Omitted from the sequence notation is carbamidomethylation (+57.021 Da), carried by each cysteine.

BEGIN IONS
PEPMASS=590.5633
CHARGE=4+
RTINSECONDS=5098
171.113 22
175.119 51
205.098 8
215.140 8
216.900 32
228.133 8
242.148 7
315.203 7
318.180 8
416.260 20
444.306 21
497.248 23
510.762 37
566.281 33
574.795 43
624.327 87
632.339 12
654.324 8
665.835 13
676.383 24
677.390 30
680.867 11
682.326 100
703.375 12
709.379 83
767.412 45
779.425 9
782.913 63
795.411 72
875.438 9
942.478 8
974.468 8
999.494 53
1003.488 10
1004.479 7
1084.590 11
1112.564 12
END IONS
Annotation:
- 171.113: internal GL
- 175.119: y1
- 205.098: internal FG
- 228.133: internal VQ
- 318.180: internal GLF
- 444.306: y3
- 497.248: b4
- 510.762: y9(2+)
- 566.281: y10-17(2+)
- 574.795: y10(2+)
- 624.327: y11(2+)
- 680.867: y12(2+)
- 682.326: b6
- 709.379: y13(2+)
- 767.412: a7
- 782.913: y14(2+)
- 795.411: b7
- 875.438: y7-17
- 942.478: b8
- 999.494: b9
- 1003.488: y9-17
Likeliest peptide: RPQDQGLFGIVQGAGFEDLRR
Reliability: almost certain
PTMs: none
Precursor mass error: +2.0 ppm
Cleavages seen: 10 of 20
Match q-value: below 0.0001
Source protein: Queuine tRNA-ribosyltransferase (tgt, Q8DVZ3)
Protein positions: 182-202
Taxon: Streptococcus mutans
Precursor neutral mass: 2358.224 Da

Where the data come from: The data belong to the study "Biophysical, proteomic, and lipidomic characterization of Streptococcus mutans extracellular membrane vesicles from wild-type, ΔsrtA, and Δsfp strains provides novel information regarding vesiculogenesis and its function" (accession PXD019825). The sample was obtained from Streptococcus mutans serotype C. The sample: material: cytoplasmic membrane; medium: Terleckyj defined medium; genotype: srtA deletion. The digest was prepared with trypsin. The mass spectrometer was Q Exactive HF.